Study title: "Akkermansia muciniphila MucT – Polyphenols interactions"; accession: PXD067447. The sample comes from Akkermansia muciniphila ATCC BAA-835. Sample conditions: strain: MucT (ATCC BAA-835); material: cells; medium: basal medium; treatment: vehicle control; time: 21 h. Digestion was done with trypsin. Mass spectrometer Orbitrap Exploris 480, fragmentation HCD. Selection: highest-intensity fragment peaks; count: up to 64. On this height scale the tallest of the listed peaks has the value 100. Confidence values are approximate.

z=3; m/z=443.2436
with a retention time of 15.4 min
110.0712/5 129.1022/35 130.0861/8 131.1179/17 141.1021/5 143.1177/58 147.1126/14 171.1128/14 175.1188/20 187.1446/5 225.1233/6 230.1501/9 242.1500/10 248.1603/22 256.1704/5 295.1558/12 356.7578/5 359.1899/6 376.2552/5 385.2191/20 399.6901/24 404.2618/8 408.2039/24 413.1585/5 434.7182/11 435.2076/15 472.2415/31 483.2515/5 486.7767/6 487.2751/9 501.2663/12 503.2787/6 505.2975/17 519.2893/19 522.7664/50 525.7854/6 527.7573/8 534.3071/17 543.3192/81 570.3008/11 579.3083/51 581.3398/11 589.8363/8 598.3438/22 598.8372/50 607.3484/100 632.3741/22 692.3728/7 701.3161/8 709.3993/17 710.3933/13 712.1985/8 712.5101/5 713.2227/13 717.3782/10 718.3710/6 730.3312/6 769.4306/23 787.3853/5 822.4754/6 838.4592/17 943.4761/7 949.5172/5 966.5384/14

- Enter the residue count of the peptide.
  11 residues long.

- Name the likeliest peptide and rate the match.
  GLLTC[Propionamide]HIDTKR
Match confidence: probable

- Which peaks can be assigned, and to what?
  143.1177 [a2+], 579.3083 [y9++], 522.7664 [y8++], 472.2415 [y7++], 769.4306 [y6+], 632.3741 [y5+], 175.1188 [y1+], 385.2191 [y6++], 519.2893 [y4+], 171.1128 [b2+], 570.3008 [y9-H2O++], 404.2618 [y3+], 943.4761 [y7+], 110.0712 [H immonium], 413.1585 [internal TC[Propionamide]H]

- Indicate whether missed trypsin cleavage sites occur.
  1, after K10.

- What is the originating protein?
  Peptidase M28 (Amuc_0134, B2ULT4), residues 119 to 129.

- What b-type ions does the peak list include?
  b2.

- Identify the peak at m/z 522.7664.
  Assignment for m/z 522.7664: y8++, i.e. the last 8 residues (TCHIDTKR), charge 2+.